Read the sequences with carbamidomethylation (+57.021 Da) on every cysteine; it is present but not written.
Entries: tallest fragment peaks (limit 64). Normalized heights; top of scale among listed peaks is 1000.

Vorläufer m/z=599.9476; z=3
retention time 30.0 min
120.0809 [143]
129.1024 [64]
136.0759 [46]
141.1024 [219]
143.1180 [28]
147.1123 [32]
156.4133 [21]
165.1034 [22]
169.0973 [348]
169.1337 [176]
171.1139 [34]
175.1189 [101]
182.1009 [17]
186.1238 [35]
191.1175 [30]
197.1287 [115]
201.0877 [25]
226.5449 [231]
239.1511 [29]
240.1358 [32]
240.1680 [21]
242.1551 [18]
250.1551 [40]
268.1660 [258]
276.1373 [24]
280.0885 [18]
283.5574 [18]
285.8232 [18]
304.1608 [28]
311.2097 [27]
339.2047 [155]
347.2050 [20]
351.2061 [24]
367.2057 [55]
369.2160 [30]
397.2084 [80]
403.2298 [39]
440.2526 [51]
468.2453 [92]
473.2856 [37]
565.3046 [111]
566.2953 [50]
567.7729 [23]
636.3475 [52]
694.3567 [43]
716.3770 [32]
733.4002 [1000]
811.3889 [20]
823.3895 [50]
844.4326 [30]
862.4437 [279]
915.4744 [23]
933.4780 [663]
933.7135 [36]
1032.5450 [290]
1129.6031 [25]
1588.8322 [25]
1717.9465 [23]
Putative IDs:
- FQKPDETEEQYVER (confidence 90%)
Elemental formula: C78H116N20O29
Calculated mass: 1796.8217 Da
Intensity explained: 9%
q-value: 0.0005
Order not fixed by the main ion series: F1-Q2, K3-E8
Peak labels:
  175.1189 y1+
  304.1608 y2+
  403.2298 y3+
  566.2953 y4+
  694.3567 y5+
  823.3895 y6+
  276.1373 b2+
  120.0809 F immonium
  136.0759 Y immonium

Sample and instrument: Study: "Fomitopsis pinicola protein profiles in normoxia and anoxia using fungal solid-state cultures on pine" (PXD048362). Taxonomy: Fomitopsis pinicola. The enzyme used for digestion was trypsin. MS/MS acquired on Orbitrap Exploris 480.